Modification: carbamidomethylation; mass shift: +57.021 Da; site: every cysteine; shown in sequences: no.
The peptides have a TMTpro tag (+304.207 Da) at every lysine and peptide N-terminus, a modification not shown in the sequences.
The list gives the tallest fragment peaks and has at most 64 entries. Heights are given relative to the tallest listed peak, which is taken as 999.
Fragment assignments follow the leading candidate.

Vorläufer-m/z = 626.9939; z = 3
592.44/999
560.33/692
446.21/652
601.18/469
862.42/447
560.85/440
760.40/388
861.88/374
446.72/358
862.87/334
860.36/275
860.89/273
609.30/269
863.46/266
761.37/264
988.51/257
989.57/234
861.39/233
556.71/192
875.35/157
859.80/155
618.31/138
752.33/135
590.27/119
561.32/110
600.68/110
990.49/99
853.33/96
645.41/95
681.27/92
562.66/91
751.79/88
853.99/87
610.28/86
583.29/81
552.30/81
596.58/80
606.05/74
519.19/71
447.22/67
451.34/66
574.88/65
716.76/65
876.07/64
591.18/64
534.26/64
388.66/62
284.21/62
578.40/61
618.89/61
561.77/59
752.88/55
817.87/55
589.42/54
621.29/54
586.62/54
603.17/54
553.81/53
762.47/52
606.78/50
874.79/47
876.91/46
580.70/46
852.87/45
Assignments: 519.19 (y5), 590.27 (y6 +A), 760.40 (y8 +GL), 875.35 (y9 +D), 988.51 (y10 +I), 552.30 (y11++ +D), 388.66 (b4++), 446.21 (b5++ +D), 560.33 (b7++ +ID), 681.27 (b10++ +GLA), 752.33 (b12++ +AA), 853.33 (b14++ +MA), 645.41 (y13++ or b9++)
Proposed peptides:
1. ERGEDIDGLAAAMAR (99%)
Elemental formula: C71[13C]7H132N22[15N]2O27S
Cleavages seen: 8 of 14
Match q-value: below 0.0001
Order taken from the database: E1-E4, G8-L9, M13-A14

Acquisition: The sample analysed here came from Streptomyces formicae. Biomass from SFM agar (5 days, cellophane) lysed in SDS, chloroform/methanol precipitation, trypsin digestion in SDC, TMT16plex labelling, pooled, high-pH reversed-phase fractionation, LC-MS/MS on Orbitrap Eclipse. The sample: material: whole-cell biomass; medium: SFM agar; time: 5 days growth. Proteins were proteolysed with trypsin. Spectra were recorded on Orbitrap Eclipse using CID fragmentation. The fragment scans are low resolution (about ±0.5 m/z).